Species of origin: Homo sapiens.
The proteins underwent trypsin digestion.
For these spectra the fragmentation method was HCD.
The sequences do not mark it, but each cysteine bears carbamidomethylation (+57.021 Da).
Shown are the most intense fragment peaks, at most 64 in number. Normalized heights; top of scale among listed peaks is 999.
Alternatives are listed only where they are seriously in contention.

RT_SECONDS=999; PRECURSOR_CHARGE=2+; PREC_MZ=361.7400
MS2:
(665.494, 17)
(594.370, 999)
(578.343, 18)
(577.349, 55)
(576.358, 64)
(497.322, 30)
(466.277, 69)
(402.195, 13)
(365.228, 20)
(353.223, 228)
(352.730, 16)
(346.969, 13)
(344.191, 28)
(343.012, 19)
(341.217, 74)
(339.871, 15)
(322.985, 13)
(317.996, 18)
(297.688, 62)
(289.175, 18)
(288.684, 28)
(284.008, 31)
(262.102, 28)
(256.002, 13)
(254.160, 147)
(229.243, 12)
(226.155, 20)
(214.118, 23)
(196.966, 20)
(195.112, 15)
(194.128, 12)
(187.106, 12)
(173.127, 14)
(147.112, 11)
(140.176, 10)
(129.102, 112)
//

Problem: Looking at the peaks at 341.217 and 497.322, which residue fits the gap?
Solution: They sit 156.105 apart, and that matches arginine (R) (residue mass 156.101).

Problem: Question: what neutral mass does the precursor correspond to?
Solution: M = (m/z − 1.00728) × 2 = 721.465 Da.

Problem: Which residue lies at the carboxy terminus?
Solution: It is lysine (K).

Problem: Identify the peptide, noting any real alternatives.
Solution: {"KPRPPK": 0.85}

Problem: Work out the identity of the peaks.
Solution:
- 129.102: y1-H2O
- 147.112: y1
- 195.112: int. PP
- 226.155: b2
- 254.160: int. PR
- 288.684: b5²⁺
- 289.175: y5-NH3²⁺
- 297.688: y5²⁺
- 341.217: y3
- 352.730: p-H2O²⁺
- 353.223: p-NH3²⁺
- 365.228: b3-NH3
- 497.322: y4
- 576.358: b5
- 577.349: y5-NH3
- 594.370: y5

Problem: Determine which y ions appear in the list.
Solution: y1, y3, y4 and y5.

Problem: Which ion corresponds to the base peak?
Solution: The ion observed at m/z 594.370 is y5. It represents the last 5 residues (PRPPK), charge 1+.

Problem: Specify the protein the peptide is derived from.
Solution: SH3 domain-containing kinase-binding protein 1 (SH3KBP1, Q96B97), residues 402 to 407.

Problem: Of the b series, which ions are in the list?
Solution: b2 and b5.